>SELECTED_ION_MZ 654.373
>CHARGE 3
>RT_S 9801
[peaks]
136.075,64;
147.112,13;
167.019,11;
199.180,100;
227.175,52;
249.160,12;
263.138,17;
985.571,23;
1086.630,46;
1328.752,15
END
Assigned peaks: y1 at 147.112; y8 at 985.571; y9 at 1086.630; y11 at 1328.752; b2 at 227.175; a2 at 199.180; Imm-Y at 136.075
Ranking: {"IIYTAAELTTIFNHIIK": "very likely"}
Modified residues: none
Theoretical neutral mass: 1960.1033 Da
Bond coverage: 5 of 16
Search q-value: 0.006
Protein's organism: Saccharomyces cerevisiae
Order taken from the database: Y3-A6, E7-L8, T10-I16

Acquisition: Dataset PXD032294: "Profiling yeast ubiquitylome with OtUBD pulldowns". The sample is from Saccharomyces cerevisiae. The sample: material: whole cell lysate, affinity pulldown eluate; medium: YPD; time: mid-exponential phase. Enzyme: trypsin. The instrument was Q Exactive.